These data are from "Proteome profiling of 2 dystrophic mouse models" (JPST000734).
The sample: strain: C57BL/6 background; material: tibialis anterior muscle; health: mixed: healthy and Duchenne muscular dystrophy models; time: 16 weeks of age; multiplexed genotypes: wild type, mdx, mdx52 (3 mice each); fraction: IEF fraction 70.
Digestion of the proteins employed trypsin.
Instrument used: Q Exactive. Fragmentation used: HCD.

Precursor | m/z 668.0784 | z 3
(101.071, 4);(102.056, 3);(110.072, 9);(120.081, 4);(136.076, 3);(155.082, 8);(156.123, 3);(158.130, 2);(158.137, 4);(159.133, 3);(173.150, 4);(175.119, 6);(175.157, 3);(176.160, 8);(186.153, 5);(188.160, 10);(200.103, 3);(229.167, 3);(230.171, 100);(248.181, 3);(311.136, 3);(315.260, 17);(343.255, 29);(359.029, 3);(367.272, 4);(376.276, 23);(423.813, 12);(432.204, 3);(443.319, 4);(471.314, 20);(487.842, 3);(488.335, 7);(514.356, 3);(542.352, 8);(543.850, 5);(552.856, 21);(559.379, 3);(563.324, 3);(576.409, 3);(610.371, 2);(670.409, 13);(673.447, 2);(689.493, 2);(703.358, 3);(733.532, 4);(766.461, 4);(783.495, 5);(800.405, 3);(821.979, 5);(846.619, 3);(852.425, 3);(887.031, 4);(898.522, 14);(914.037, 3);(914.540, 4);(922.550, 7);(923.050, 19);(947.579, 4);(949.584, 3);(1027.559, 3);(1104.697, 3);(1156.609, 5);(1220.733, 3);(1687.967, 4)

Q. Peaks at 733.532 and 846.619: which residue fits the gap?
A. Peak-to-peak difference 113.087; matches leucine or isoleucine (L/I), residue mass 113.084.

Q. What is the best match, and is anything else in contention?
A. [TMT6plex]-LQAQLDEELK[TMT6plex]K[TMT6plex]
ID confidence: firm, 99%

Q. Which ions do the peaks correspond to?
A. 101.07: immonium Q | 102.06: immonium E | 200.10: QA internal | 230.17: cleaved tag | 315.26: a1 | 343.26: b1 | 367.27: y2^2 | 376.28: y1 | 423.81: y3^2 | 443.32: a2 | 471.31: b2 | 488.34: y4^2 | 514.36: a3 | 542.35: b3 | 543.85: y5-H2O^2 | 552.86: y5^2 | 610.37: y6^2 | 670.41: b4 | 733.53: y2 | 766.46: y9^2 | 783.50: b5 | 821.98: y10-NH3^2 | 846.62: y3 | 898.52: b6 | 1027.56: b7 | 1104.70: y5 | 1156.61: b8

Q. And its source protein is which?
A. Polyunsaturated fatty acid lipoxygenase ALOX15 (Alox15, P39654), residues 261 to 271.

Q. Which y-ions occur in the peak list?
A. y1, y2, y3, y4, y5, y6 and y9.